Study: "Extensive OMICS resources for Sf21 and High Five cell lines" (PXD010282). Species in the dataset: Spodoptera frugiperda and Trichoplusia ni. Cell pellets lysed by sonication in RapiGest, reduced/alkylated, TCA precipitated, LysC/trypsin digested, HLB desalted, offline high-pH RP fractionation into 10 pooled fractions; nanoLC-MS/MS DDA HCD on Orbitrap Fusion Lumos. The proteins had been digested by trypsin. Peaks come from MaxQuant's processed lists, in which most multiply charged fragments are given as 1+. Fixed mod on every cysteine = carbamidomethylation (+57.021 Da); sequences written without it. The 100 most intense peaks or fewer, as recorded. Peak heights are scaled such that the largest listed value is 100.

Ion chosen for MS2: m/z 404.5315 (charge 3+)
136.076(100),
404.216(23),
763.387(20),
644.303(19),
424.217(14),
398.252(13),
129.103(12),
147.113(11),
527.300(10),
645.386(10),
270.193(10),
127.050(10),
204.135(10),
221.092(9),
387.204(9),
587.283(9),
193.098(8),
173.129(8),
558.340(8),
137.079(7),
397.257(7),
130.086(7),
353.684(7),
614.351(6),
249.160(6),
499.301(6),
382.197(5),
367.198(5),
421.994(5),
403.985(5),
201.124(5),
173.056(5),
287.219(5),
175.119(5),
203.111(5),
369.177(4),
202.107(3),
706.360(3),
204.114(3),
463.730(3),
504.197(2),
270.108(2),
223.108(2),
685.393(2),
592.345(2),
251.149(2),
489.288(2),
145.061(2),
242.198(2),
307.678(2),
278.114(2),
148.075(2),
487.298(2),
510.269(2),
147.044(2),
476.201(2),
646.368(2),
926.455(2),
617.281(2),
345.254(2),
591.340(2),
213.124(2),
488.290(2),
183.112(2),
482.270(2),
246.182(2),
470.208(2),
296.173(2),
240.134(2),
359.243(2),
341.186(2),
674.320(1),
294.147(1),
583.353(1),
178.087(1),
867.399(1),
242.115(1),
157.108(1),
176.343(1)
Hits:
1) GDIYGN[+0.9840]GHHLK [very strong, 99%]
Modified residues: deamidation on N6
Calculated monoisotopic mass: 1210.5731 Da
Protein's organism: Trichoplusia ni
Order taken from the database: G1-D2, G7-H8, H9-L10
Matched peaks: 129.103 is y(1)-H2O, 130.086 is y(1)-NH3, 136.076 is imm. Y, 137.079 is imm. Y isotope, 145.061 is a(2), 147.113 is y(1), 173.056 is b(2), 296.173 is y(5) 2+, 353.684 is y(6) 2+, 382.197 is y(7) 2+, 397.257 is y(3), 463.730 is y(8) 2+, 591.340 is y(5), 706.360 is y(6), 763.387 is y(7), 926.455 is y(8)